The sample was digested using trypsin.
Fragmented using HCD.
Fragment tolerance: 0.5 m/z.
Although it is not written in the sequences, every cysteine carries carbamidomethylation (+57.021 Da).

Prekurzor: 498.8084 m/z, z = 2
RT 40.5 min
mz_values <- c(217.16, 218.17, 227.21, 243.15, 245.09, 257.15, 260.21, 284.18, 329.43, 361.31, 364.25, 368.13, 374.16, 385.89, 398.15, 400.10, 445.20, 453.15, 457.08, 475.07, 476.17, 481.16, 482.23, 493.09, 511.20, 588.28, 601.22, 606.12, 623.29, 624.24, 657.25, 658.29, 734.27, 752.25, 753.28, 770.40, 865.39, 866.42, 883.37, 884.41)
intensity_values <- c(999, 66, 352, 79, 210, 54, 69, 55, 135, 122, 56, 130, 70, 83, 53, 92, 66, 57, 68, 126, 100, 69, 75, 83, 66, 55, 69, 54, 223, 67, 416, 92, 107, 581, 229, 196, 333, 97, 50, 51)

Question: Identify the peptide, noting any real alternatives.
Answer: ILLPDANLK [0.99]

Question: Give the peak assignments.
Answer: b2 (227.21), y2-NH3 (243.15), y2 (260.21), y6^2+ (329.43), y3 (374.16), y7^2+ (385.89), y4 (445.20), b6 (623.29), b6 iso1 (624.24), y6 (657.25), y6 iso1 (658.29), y7 (770.40), y8 (883.37)